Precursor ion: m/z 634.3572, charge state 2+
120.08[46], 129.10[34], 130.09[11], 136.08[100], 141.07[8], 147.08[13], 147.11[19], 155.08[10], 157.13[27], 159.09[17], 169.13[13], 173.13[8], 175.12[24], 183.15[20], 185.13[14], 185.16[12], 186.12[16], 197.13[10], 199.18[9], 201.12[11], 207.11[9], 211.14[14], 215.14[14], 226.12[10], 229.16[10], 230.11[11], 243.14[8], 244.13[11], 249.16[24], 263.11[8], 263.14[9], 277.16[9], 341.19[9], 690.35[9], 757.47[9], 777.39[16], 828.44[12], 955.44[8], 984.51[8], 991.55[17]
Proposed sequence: LYSFVQAVNVK
Match confidence: 90%
Chemical formula: C60H94N14O16
Precursor error: +2.1 ppm
Share of listed intensity explained: 43%
Bonds covered: 3 of 10
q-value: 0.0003
Measured neutral mass: 1266.700 Da
Order not shown by the fragments: L1-Y2, S3-F4, V5-V10
Ion assignments:
147.11,y_1
757.47,y_7
991.55,y_9
277.16,b_2
129.10,y_1-H2O
130.09,y_1-NH3
229.16,y_2-NH3
249.16,a_2
120.08,Imm-F
136.08,Imm-Y

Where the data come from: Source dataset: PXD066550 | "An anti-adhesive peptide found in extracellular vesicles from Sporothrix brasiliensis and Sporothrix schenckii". The material is from Sporothrix sp. The sample was digested using trypsin. Mass spectrometer: Orbitrap Exploris 480. Fragmentation method: HCD.